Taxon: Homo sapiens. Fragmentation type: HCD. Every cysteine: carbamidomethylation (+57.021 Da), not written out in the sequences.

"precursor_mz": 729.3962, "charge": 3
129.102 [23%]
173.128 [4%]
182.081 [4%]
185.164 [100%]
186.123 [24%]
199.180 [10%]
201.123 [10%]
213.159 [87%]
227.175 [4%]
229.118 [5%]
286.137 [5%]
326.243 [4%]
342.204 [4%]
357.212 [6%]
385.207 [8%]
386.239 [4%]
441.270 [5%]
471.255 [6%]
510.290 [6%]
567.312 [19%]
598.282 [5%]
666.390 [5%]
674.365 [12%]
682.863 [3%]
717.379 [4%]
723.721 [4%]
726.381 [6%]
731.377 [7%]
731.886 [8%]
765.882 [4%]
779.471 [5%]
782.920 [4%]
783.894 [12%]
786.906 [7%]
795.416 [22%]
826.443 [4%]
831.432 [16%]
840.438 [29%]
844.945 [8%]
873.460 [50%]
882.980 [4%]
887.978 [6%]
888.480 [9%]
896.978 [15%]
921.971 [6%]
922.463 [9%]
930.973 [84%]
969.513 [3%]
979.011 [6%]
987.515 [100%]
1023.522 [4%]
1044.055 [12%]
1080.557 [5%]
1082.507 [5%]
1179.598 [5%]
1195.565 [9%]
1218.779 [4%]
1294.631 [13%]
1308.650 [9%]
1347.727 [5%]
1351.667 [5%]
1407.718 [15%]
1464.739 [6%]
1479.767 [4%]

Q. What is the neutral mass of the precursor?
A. 2185.167 Da, the result of (m/z minus 1.00728) times 3.

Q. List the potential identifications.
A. VLLDGVQNPRAEDLVGKSLY (prob. 99%)

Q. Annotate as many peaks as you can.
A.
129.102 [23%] [?]
173.128 [4%] [int(SL-CO)]
182.081 [4%] [y1]
185.164 [100%] [a2]
186.123 [24%] [int(GK)]
199.180 [10%] [int(LL-CO)]
201.123 [10%] [int(SL)]
213.159 [87%] [b2]
227.175 [4%] [int(LL)]
229.118 [5%] [int(LD)]
286.137 [5%] [int(LDG)]
326.243 [4%] [b3]
342.204 [4%] [int(LLD)]
357.212 [6%] [?]
385.207 [8%] [int(LDGV)]
386.239 [4%] [int(GKSL)]
441.270 [5%] [b4]
471.255 [6%] [?]
510.290 [6%] [y4]
567.312 [19%] [y5]
598.282 [5%] [?]
666.390 [5%] [?]
674.365 [12%] [y12 2+]
682.863 [3%] [?]
717.379 [4%] [?]
723.721 [4%] [precursor-NH3 3+]
726.381 [6%] [?]
731.377 [7%] [?]
731.886 [8%] [?]
765.882 [4%] [?]
779.471 [5%] [y7]
782.920 [4%] [?]
783.894 [12%] [?]
786.906 [7%] [y14-NH3 2+]
795.416 [22%] [y14 2+]
826.443 [4%] [?]
831.432 [16%] [?]
840.438 [29%] [?]
844.945 [8%] [y15 2+]
873.460 [50%] [y16 2+]
882.980 [4%] [?]
887.978 [6%] [?]
888.480 [9%] [?]
896.978 [15%] [?]
921.971 [6%] [y17-H2O 2+]
922.463 [9%] [y17-NH3 2+]
930.973 [84%] [y17 2+]
969.513 [3%] [?]
979.011 [6%] [y18-NH3 2+]
987.515 [100%] [y18 2+]
1023.522 [4%] [?]
1044.055 [12%] [y19 2+]
1080.557 [5%] [?]
1082.507 [5%] [?]
1179.598 [5%] [?]
1195.565 [9%] [?]
1218.779 [4%] [?]
1294.631 [13%] [?]
1308.650 [9%] [?]
1347.727 [5%] [y12]
1351.667 [5%] [?]
1407.718 [15%] [b13]
1464.739 [6%] [?]
1479.767 [4%] [?]

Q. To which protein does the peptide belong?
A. Complement C3 (C3, P01024), residues 306 to 325.